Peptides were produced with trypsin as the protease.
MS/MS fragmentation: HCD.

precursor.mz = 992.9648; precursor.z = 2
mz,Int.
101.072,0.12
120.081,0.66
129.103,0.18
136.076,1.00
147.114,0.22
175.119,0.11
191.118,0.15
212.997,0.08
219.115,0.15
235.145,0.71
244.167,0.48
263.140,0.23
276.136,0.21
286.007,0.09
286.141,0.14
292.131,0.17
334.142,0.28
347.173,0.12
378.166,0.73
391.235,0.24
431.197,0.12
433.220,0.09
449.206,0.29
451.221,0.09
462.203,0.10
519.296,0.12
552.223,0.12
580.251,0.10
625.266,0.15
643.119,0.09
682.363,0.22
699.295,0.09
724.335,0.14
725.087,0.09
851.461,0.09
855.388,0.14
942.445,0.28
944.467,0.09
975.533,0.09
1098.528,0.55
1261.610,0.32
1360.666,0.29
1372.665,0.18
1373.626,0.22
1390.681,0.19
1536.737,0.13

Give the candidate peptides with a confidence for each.
#1 YVDAFQYGVMEYQFPK - 99%

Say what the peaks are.
Q immonium = 101.072 | F immonium = 120.081 | y1-H2O = 129.103 | Y immonium = 136.076 | y1 = 147.114 | internal AF-CO = 191.118 | internal AF = 219.115 | a2 = 235.145 | y2 = 244.167 | b2 = 263.140 | internal FQ = 276.136 | internal VDA = 286.141 | internal QY = 292.131 | internal DAF = 334.142 | internal AFQ = 347.173 | b3 = 378.166 | y3 = 391.235 | b4-H2O = 431.197 | b4 = 449.206 | internal DAFQ = 462.203 | y4 = 519.296 | y5 = 682.363 | b6 = 724.335 | y7 = 942.445 | y9 = 1098.528 | y10 = 1261.610 | y12 = 1536.737